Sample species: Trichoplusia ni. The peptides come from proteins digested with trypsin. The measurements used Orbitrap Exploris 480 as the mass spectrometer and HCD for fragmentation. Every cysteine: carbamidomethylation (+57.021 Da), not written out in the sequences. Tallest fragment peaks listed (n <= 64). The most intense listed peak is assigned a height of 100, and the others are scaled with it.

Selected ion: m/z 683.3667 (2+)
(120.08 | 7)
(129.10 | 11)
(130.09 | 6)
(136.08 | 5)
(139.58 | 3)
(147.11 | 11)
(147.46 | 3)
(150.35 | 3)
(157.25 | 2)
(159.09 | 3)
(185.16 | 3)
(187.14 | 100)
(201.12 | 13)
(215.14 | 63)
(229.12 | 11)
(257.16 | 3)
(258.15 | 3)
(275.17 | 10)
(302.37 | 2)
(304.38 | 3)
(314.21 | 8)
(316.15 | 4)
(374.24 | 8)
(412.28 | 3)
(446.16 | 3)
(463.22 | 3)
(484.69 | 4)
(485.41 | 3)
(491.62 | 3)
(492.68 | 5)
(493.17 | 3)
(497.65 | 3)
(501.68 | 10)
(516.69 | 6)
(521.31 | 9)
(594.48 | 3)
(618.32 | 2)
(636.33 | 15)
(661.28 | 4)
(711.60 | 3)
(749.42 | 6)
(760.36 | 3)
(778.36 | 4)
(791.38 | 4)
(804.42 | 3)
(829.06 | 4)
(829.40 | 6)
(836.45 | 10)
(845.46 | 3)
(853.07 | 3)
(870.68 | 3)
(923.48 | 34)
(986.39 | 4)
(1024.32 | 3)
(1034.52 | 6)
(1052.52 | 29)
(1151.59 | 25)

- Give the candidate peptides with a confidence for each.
  TLVESSIDFVQK (prob. 0.99)

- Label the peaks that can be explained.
  187.14 is a2 | 215.14 is b2 | 923.48 is y8 | 1052.52 is y9 | 1151.59 is y10 | 636.33 is y5 | 201.12 is int. SI | 229.12 is int. VE | 129.10 is y1-H2O | 147.11 is y1 | 836.45 is y7 | 275.17 is y2 | 521.31 is y4 | 314.21 is b3 | 374.24 is y3 | 120.08 is immonium F | 130.09 is y1-NH3 | 1034.52 is y9-H2O | 749.42 is y6 | 316.15 is int. VES | 258.15 is y2-NH3 | 463.22 is int. SIDF | 257.16 is y2-H2O